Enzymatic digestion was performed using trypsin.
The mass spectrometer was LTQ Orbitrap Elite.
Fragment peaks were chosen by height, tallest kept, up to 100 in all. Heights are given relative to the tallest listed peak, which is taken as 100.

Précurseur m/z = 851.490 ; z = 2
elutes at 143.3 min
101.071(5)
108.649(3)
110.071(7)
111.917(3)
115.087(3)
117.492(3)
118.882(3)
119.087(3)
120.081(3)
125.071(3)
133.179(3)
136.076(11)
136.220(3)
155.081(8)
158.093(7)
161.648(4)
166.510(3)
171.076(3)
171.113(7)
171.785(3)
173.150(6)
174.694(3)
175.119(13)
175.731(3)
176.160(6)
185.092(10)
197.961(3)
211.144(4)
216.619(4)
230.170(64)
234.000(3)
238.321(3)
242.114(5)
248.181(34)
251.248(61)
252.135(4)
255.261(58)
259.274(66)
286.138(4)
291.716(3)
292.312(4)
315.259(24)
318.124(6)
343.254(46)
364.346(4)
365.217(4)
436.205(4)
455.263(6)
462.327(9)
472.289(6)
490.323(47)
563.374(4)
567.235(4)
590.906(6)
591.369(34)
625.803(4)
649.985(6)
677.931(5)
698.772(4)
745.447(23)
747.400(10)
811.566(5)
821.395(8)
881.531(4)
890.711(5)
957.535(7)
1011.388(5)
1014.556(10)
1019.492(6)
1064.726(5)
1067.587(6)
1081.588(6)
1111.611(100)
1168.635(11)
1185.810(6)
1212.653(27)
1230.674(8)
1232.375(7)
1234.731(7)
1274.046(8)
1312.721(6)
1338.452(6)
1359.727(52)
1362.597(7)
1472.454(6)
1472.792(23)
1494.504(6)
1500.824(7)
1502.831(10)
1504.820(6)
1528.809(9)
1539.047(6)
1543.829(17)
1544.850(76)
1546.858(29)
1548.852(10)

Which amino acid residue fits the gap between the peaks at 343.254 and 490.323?
The gap amounts to 147.069; the matching residue is phenylalanine (F) at residue mass 147.068.

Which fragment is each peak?
- 175.119: y1 +R
- 472.289: y4 +PTV
- 747.400: y7 +STS
- 957.535: y9 +PL
- 1014.556: y10 +G
- 1111.611: y11 +P
- 1212.653: y12 +T
- 1359.727: y13 +F
- 343.254: b1 +[+229.1629]-L
- 490.323: b2 +F
- 591.369: b3 +T
- 745.447: b5 +PG
- 158.093: y1-NH3
- 455.263: y4-NH3
- 315.259: a1
- 462.327: a2
- 563.374: a3
- 252.135: internal-PGP
- 286.138: internal-TSP
- 365.217: internal-PGPL
- 120.081: immonium F
- 230.170: whole tag

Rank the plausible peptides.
{"[+229.1629]-LFTPGPLSTSPTVR": "high, 99%"}

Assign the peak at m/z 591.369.
Peak at m/z 591.369, assigned b3: the first 3 residues (LFT), charge 1+.

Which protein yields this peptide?
Alanine--glyoxylate aminotransferase (MGAL_10B063802, A0A8B6CXJ2), residues 52 to 65.

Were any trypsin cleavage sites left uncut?
Missed sites: 0.